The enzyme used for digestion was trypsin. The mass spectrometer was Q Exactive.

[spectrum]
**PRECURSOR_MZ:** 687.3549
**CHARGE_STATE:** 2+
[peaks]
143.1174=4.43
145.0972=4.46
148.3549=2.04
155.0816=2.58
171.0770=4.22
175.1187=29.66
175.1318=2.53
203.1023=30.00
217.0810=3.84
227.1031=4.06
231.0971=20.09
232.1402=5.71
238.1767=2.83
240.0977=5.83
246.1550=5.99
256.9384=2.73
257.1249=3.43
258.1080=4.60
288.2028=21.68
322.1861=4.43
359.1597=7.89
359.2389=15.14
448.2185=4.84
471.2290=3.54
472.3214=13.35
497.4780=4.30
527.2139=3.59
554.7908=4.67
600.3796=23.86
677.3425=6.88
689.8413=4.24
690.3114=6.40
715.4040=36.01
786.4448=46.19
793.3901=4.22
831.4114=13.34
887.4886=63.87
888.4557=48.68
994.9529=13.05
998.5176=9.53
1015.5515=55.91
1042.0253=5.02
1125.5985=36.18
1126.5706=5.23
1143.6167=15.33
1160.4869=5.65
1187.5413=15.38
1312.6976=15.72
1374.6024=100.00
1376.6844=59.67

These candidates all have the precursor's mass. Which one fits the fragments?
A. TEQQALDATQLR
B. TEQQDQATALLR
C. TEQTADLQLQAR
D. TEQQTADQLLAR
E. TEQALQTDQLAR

D - TEQQTADQLLAR. Looking at matched b and y ions, we get 7 for A, 8 for B, 6 for C, 12 for D and 7 for E.

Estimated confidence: 0.99
Ions assigned:
y8	887.4886
y9	1015.5515
y7	786.4448
y10-H2O	1125.5985
y6	715.4040
a2	203.1023
y1	175.1187
y5	600.3796
b2	231.0971
y10	1143.6167
y3	359.2389
y4	472.3214
y9-NH3	998.5176
b3	359.1597
y2	246.1550
internal EQ-H2O	240.0977
y10-NH3	1126.5706
internal EQ	258.1080
internal QQ	257.1249